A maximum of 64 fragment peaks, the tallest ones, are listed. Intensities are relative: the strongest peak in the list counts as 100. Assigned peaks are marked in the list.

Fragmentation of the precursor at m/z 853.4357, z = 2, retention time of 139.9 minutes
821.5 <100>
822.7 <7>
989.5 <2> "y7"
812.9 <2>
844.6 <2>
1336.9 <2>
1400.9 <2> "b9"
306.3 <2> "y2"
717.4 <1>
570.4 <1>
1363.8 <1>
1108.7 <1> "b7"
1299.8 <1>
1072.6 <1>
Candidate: [TMT6plex]-LNIM[Oxidation]PFFYEMR
Confidence: 0.90
Not ruled out: none found
Theoretical neutral mass: 1704.8571 Da; Protein: 60S acidic ribosomal protein P0 (PAPYR_723, A0ABQ8UW67); Order taken from the database: L1-M4, P5-F7, Y8-E9, M10-R11

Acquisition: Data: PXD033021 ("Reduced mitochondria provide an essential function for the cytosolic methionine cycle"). The sample material stems from Paratrimastix pyriformis. Sample conditions: material: cells; tmt channels: differential centrifugation subcellular fractions (LOPIT). Digestion enzyme: trypsin. Fragment spectra were generated by CID and measured on Orbitrap Fusion. Fragments were measured at unit resolution, so match them within 0.5 m/z.